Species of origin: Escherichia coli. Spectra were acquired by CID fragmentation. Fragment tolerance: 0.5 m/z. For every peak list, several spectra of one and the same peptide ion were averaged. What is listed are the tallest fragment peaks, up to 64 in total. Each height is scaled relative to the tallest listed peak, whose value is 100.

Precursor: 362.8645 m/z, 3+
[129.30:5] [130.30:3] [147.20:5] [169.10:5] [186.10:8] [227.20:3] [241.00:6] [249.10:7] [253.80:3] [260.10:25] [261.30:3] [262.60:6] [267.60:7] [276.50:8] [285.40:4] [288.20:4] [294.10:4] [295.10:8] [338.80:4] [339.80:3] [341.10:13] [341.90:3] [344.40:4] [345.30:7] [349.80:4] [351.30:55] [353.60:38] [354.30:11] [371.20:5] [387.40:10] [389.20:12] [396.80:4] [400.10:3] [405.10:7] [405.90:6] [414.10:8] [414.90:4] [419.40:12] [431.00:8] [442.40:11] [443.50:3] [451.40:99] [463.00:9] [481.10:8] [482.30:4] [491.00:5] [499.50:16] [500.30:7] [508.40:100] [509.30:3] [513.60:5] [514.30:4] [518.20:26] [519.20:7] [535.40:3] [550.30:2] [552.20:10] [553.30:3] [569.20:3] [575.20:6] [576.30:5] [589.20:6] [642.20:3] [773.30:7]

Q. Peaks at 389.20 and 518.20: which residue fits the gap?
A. That is a gap of 129.00, so it matches glutamate (E) (residue mass 129.04).

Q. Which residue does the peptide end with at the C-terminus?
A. K = lysine.

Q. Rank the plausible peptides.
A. ANKPSAEELK (near certain)

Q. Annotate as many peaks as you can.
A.
| m/z | ion |
|---|---|
| 147.20 | y1+ |
| 260.10 | y2+ |
| 389.20 | y3+ |
| 518.20 | y4+ |
| 589.20 | y5+ |
| 773.30 | y7+ |
| 387.40 | y7++ |
| 451.40 | y8++ |
| 508.40 | y9++ |
| 186.10 | b2+ |
| 569.20 | b6+ |
| 414.10 | b8++ |
| 371.20 | y3-H2O+ |
| 442.40 | y8-H2O++ |
| 499.50 | y9-H2O++ |
| 552.20 | b6-NH3+ |
| 341.10 | b7-NH3++ or b7-H2O++ |
| 519.20 | y4+ isotope |
| 553.30 | b6-NH3+ isotope |

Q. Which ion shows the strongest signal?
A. mz=508.40; ion=y9++; description=the last 9 residues (NKPSAEELK), charge 2+